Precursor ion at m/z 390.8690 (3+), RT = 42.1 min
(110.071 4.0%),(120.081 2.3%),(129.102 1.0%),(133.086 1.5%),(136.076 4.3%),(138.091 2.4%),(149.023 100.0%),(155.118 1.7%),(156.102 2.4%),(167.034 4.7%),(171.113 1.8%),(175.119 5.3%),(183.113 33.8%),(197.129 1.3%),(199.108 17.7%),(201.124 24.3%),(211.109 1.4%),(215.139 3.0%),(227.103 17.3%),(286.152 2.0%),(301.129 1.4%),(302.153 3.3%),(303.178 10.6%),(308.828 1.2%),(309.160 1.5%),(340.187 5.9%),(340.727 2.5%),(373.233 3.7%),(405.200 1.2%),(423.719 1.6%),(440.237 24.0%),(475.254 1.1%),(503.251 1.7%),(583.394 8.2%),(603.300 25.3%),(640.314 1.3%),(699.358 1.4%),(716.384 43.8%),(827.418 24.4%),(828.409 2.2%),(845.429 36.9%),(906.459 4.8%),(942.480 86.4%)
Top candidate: EVPELYHQR - 99%
Elemental formula: C52H79N15O16
Calculated mass: 1169.5829 Da
Precursor error: +1.9 ppm
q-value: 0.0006
Source protein: KIF-binding protein (KIFBP, Q96EK5)
Observed mass: 1169.585 Da
Residues whose order the peaks leave open: E1-V2
Peak annotations:
110.07 → imm(H)
136.08 → imm(Y)
175.12 → y_1+
197.13 → internal VP
199.11 → internal PE-CO
201.12 → a_2+
211.11 → b_2-H2O+
227.10 → internal PE
286.15 → y_2-NH3+
301.13 → internal YH
302.15 → y_4++
303.18 → y_2+
340.19 → internal PEL
440.24 → y_3+
503.25 → internal PELY
603.30 → y_4+
640.31 → internal PELYH
699.36 → y_5-NH3+
716.38 → y_5+
827.42 → y_6-H2O+
845.43 → y_6+
942.48 → y_7+

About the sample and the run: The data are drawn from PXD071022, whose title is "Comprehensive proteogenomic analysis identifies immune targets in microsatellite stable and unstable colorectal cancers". organism=Homo sapiens. Sample details: material: primary tumor tissue (colon); clinical group: colorectal adenocarcinoma; extract: HLA class I peptides (W6/32 immunoprecipitation). The experiment did not involve protease digestion of the sample. The instrument in this experiment was Orbitrap Ascend.